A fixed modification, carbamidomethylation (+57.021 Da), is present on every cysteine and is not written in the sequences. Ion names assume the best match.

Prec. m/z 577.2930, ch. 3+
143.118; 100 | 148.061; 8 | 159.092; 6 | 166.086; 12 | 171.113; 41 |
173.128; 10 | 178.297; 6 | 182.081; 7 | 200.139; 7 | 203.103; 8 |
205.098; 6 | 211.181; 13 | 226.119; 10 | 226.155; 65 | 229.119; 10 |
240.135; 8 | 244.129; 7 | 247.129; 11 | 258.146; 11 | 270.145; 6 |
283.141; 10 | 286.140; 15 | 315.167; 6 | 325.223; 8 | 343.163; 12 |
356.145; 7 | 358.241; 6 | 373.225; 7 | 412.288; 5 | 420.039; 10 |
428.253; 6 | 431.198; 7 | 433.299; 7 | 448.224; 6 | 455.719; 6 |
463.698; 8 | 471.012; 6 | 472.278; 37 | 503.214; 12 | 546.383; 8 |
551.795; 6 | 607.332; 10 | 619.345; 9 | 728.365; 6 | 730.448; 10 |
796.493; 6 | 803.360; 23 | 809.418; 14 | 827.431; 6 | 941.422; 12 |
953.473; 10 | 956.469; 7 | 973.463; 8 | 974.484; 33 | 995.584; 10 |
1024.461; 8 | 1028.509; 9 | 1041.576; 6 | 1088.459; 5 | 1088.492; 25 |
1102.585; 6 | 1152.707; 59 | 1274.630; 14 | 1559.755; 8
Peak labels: 148.06 is y1 +E, 247.13 is y2 +V, 472.28 is y4 +PK, 619.35 is y5 +F, 974.48 is y8 +PEE, 1102.59 is y9 +K, 551.80 is y9++, 1274.63 is y11 +GD, 1559.76 is y14 +DGI, 171.11 is b2 +GI, 286.14 is b3 +D, 343.16 is b4 +G, 229.12 is y2-H2O, 956.47 is y8-H2O, 143.12 is a2, 258.15 is a3, 315.17 is a4, 325.22 is internal PKV, 356.15 is internal PEE, 373.23 is internal FPK, 503.21 is internal PEEF, 728.37 is internal PEEFPK
Match: GIDGIGDKPEEFPKVE [99%]
Mods: none
Molecular formula: C77H120N18O27
Calculated mass: 1728.8570 Da
Precursor mass error: +0.1 ppm
Matched intensity: 44%
Bond coverage: 10 of 15
Organism: Caenorhabditis elegans
Neutral mass: 1728.857 Da
Peptide ends: one end was not made by the enzyme

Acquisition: In terms of species, the sample is from Caenorhabditis elegans. Recorded for this sample: strain: syp-4::ha(ie29); gfp::cosa-1(meIs8); genotype: HA-tagged SYP-4, GFP-tagged COSA-1; material: meiotic nuclei from germline; time: young adult (48 hours after L1); medium: peptone-enriched nematode growth medium with E. coli OP50; treatment: bait: anti-HA antibody (SYP-4::HA); extract: anti-HA immunoprecipitation, in-gel digestion. Digestion: chymotrypsin.